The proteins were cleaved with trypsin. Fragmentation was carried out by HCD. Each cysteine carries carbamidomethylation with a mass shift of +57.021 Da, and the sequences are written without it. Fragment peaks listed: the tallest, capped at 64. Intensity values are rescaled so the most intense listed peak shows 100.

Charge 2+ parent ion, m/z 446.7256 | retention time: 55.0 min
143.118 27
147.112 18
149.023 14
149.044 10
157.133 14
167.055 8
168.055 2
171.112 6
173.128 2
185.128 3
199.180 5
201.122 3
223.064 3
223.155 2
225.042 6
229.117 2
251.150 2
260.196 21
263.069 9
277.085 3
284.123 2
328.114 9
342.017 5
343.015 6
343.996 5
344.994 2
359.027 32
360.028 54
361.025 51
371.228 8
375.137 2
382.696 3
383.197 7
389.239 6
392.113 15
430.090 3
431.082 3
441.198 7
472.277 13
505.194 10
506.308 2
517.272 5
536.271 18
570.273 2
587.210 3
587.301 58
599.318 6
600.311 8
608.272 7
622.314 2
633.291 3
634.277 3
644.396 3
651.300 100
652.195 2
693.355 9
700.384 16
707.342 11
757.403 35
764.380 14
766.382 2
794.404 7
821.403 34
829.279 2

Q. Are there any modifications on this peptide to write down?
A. Yes, this peptide has oxidation on M5.

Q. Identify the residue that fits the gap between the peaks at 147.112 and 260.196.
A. The observed gap, 113.084, agrees with the residue mass of leucine or isoleucine (L/I), 113.084.

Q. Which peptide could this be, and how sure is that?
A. AGIDM[Oxidation]ELK 99%

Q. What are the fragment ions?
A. y1 +K (147.112), y2 +L (260.196), y3 +E (389.239), y4 +M[Oxidation] (536.271), y5 +D (651.300), y6 +I (764.380), y6++ (382.696), y7 +G (821.403), y3-H2O (371.228), y4-CH4SO (472.277), y5-CH4SO (587.301), y5-H2O (633.291), y5-NH3 (634.277), y6-CH4SO (700.384), y7-CH4SO (757.403), int DM[Oxidation]E (392.113), int IDM[Oxidation]E (505.194)

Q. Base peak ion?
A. Identity of m/z 651.300: y5 - the last 5 residues (DMELK), charge 1+.

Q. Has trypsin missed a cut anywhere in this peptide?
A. None present.

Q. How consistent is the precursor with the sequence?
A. The calculated value is m/z 446.7259, and the resulting error is -0.6 ppm.